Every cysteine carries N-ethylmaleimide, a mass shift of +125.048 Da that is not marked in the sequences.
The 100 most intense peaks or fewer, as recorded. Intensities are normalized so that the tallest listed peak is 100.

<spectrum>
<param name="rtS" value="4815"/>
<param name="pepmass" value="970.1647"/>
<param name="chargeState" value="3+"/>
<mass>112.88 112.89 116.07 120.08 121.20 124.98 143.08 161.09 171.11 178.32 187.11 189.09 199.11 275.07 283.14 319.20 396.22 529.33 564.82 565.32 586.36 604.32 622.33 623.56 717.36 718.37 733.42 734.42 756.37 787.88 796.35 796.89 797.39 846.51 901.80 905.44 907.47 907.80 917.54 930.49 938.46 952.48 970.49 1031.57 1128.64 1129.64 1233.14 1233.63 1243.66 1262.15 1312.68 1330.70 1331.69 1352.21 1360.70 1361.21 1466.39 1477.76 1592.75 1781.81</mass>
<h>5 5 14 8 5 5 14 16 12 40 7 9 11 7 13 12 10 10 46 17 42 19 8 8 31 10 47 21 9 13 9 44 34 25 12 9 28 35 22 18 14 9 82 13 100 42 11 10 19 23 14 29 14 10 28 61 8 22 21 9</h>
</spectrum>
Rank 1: STPTGPNIHPVQTTFSDPNALFGPLTAK
Confidence: confident
Elemental formula: C131H202N34O41
Calculated mass: 2907.4767 Da
Explained intensity: 58%
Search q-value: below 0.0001
Protein: BY PROTMAP: gi|472586906|gb|EMS24405.1| survival factor 1 [Rhodosporidium toruloides NP11] gi|647394915|emb|CDR36150.1| RHTO0S01e15368g1_1 [Rhodosporidium toruloides] (FGENESH: predicted gene_1.706, A0A0K3C8N7)
Residues: 8-35
Organism: Rhodotorula toruloides
Ion assignments:
  1128.64 y11
  1361.21 y26++ M+1
  733.42 y7
  564.82 y11++
  1129.64 y11 M+1
  586.36 y6
  907.80 y26+++ M+1
  1330.70 y13
  1360.70 y26++
  907.47 y26+++
  846.51 y8
  917.54 y9
  1477.76 y14
  734.42 y7 M+1
  1243.66 y12
  565.32 y11++ M+1
  161.09 a2
  1331.69 y13 M+1
  283.14 int PNA
  171.11 int TP-CO
  319.20 y3
  1233.14 y23++
  199.11 int TP
  396.22 int PNAL
  1233.63 y23++ M+1
  529.33 y5
  189.09 b2
  905.44 b9
  120.08 Imm-F

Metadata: Species in the dataset: Yarrowia lipolytica and Rhodotorula toruloides. Sample details: strain: IFO0880; material: cells; method: label-free data-dependent acquisition, Orbitrap Fusion Lumos. The peptides come from proteins digested with trypsin. Which fragmentation method? HCD.